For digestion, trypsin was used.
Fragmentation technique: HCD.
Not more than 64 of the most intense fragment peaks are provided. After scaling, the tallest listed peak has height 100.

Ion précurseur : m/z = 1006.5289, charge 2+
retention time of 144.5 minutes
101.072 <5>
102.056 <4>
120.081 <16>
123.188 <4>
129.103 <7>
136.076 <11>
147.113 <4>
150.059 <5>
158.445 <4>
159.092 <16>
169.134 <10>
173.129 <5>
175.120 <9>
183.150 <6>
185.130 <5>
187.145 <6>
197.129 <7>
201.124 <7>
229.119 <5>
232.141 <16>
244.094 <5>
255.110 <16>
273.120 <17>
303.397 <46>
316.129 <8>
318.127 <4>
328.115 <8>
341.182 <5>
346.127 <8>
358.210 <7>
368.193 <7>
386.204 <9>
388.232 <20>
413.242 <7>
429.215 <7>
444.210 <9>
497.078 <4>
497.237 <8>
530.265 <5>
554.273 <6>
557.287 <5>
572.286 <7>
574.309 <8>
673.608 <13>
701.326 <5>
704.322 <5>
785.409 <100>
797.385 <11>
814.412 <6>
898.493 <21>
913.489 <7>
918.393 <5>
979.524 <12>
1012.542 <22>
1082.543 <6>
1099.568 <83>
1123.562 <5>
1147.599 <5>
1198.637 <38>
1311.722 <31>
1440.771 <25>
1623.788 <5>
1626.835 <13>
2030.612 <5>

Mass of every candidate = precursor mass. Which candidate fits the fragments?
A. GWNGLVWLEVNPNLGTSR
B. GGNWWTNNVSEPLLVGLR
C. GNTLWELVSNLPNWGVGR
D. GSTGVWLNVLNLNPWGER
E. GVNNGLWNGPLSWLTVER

C, that is, GNTLWELVSNLPNWGVGR. In terms of matched b and y ions, the counts are 1 for A, 1 for B, 18 for C, 1 for D and 1 for E.

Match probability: 0.99
Fragment annotation:
m/z 102.056: immonium E
m/z 159.092: immonium W
m/z 175.120: y1
m/z 232.141: y2
m/z 255.110: b3-H2O
m/z 273.120: b3
m/z 316.129: int(WE)
m/z 358.210: a4
m/z 368.193: b4-H2O
m/z 386.204: b4
m/z 388.232: y4
m/z 429.215: int(LWE)
m/z 530.265: int(TLWE)
m/z 554.273: b5-H2O
m/z 557.287: y5-NH3
m/z 572.286: b5
m/z 574.309: y5
m/z 701.326: b6
m/z 785.409: y7
m/z 797.385: b7-NH3
m/z 814.412: b7
m/z 898.493: y8
m/z 913.489: b8
m/z 1012.542: y9
m/z 1082.543: y10-NH3
m/z 1099.568: y10
m/z 1198.637: y11
m/z 1311.722: y12
m/z 1440.771: y13
m/z 1626.835: y14